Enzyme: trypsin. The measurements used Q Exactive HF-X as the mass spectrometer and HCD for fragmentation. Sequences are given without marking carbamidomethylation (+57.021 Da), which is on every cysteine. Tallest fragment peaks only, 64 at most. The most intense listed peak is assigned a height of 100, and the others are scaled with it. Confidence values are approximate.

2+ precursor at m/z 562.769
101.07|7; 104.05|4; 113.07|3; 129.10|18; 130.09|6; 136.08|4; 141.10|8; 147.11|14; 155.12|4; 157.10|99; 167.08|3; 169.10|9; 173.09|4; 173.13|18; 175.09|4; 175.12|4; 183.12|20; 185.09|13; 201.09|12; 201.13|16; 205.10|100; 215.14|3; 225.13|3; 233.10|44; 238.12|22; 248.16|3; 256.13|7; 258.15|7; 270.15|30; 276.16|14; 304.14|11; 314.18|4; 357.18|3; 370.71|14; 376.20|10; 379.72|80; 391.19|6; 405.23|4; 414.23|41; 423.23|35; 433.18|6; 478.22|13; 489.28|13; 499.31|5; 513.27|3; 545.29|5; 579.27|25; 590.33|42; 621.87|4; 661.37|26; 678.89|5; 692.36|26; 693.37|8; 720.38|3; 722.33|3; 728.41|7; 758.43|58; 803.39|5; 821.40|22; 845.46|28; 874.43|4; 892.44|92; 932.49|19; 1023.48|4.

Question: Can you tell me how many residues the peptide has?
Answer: It has 10 residues.

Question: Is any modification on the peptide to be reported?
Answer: Nope.

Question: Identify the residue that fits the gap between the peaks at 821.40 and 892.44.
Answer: For a gap of 71.04, the match is alanine (A), with residue mass 71.04.

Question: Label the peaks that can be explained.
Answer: 147.11 [y1] | 276.16 [y2] | 391.19 [y3] | 478.22 [y4] | 579.27 [y5] | 692.36 [y6] | 821.40 [y7] | 892.44 [y8] | 1023.48 [y9] | 233.10 [b2] | 304.14 [b3] | 433.18 [b4] | 129.10 [y1-18] | 130.09 [y1-17] | 258.15 [y2-18] | 803.39 [y7-18] | 874.43 [y8-18] | 205.10 [a2] | 314.18 [internal AEL] | 104.05 [M immonium]

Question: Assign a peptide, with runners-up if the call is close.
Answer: TMAELTSDEK
P(correct): 99%

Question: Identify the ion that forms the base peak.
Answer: m/z 205.10 is identified as a2, representing the first 2 residues (TM), charge 1+, minus CO.

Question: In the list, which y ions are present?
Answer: y1, y2, y3, y4, y5, y6, y7, y8 and y9.

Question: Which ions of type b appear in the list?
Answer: b2, b3 and b4.